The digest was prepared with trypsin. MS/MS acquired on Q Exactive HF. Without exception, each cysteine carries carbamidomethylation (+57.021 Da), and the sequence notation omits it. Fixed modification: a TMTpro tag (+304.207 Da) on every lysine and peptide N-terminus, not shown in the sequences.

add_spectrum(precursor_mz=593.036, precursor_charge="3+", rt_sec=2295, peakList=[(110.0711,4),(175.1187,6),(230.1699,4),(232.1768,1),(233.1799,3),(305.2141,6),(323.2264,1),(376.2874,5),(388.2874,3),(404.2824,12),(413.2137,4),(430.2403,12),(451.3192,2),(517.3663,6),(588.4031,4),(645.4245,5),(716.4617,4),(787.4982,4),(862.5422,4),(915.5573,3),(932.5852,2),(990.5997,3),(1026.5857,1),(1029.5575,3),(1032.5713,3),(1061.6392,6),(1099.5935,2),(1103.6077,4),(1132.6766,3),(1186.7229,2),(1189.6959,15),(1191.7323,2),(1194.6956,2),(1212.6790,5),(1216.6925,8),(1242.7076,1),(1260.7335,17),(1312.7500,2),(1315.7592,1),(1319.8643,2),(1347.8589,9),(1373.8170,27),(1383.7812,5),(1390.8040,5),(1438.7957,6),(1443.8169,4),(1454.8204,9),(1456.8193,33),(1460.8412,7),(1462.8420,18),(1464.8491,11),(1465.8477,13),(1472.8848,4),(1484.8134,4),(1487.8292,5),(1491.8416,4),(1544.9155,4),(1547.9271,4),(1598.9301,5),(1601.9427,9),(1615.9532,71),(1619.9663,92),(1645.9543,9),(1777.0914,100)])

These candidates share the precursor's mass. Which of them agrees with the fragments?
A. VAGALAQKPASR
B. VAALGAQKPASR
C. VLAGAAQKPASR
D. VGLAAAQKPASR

C = VLAGAAQKPASR.

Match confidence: 99%
Explained peaks: 175.12 is y1, 430.24 is y4, 862.54 is y5, 990.60 is y6, 1061.64 is y7, 1132.68 is y8, 1189.70 is y9, 1260.73 is y10, 1373.82 is y11, 404.28 is b1, 517.37 is b2, 588.40 is b3, 645.42 is b4, 716.46 is b5, 787.50 is b6, 915.56 is b7, 1347.86 is b8, 413.21 is y4-NH3, 376.29 is a1, 1319.86 is a8, 1777.09 is parent, 305.21 is cleaved tag